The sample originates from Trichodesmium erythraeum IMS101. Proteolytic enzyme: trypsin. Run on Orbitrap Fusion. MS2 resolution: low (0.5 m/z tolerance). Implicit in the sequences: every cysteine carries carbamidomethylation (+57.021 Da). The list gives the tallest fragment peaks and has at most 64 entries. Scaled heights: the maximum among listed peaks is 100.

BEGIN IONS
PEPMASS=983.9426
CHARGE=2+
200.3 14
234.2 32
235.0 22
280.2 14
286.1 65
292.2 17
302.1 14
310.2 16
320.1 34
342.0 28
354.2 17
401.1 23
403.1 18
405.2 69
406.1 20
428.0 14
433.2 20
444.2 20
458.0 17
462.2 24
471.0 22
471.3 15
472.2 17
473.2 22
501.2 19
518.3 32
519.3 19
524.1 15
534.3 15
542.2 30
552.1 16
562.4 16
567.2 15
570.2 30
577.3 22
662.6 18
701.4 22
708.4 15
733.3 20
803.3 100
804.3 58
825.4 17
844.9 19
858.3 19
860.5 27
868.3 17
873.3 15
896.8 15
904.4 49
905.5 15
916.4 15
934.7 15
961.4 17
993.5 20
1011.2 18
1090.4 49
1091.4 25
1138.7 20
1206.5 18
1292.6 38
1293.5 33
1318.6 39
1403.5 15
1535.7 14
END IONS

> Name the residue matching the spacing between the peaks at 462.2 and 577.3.
The two peaks differ by 115.1; this matches aspartate (D), residue mass 115.0.

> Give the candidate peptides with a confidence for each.
LGDFIESDGETPEDEVSK (high)

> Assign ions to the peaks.
234.2: y2 | 286.1: b3 | 405.2: a4 | 433.2: b4 | 444.2: y4-H2O | 462.2: y4 | 518.3: a5 | 577.3: y5 | 803.3: y7 | 804.3: y7 M+1 | 904.4: y8 | 905.5: y8 M+1 | 916.4: b9-H2O | 1090.4: y10 | 1091.4: y10 M+1 | 1292.6: y12 | 1293.5: y12 M+1 | 1403.5: y13-H2O